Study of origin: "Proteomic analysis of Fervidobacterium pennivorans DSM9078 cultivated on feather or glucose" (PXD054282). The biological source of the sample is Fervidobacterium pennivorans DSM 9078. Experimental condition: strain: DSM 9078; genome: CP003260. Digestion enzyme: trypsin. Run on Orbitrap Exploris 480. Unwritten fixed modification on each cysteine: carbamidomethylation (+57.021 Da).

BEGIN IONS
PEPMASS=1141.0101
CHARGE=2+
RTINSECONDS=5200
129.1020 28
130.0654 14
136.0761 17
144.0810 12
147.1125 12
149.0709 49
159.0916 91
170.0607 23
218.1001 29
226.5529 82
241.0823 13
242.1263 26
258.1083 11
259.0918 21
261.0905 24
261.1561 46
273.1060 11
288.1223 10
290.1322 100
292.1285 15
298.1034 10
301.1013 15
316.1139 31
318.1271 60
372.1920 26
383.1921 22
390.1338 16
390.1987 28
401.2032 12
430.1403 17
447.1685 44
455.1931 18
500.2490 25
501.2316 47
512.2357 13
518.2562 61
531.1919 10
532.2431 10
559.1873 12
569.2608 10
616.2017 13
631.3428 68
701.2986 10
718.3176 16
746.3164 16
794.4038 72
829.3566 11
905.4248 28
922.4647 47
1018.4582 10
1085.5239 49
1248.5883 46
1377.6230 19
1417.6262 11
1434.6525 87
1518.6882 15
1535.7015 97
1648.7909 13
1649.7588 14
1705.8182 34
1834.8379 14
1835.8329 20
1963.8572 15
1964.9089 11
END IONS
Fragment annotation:
147.1125: y1
261.1561: y2
390.1987: y3
518.2562: y4
631.3428: y5
794.4038: y6
922.4647: y7
1085.5239: y8
1248.5883: y9
1377.6230: y10
1434.6525: y11
1535.7015: y12
1648.7909: y13
1705.8182: y14
1834.8379: y15
318.1271: b2
447.1685: b3
746.3164: b6
129.1020: y1-H2O
372.1920: y3-H2O
500.2490: y4-H2O
501.2316: y4-NH3
905.4248: y7-NH3
1417.6262: y11-NH3
1518.6882: y12-NH3
829.3566: b7-H2O
290.1322: a2
718.3176: a6
241.0823: internal EE-H2O
258.1083: internal QE
259.0918: internal EE
261.0905: internal ME
292.1285: internal YQ
298.1034: internal EEG-H2O
316.1139: internal EEG
390.1338: internal MEE
401.2032: internal EGLT
455.1931: internal YYQ
136.0761: immonium Y
159.0916: immonium W
1835.8329: y15 iso1
ID: WMEEGLTGEYYQYLQENK, 0.99
Modified residues: none; Elemental formula: C103H145N23O34S; Monoisotopic mass: 2280.0045 Da; Cleavages seen: 16 of 17; Source protein: Uncharacterized protein (Ferpe_1333, H9UD17); Location: 355-372; Organism: Fervidobacterium pennivorans; Neutral mass: 2280.006 Da; Stretches of unproven order: W1-M2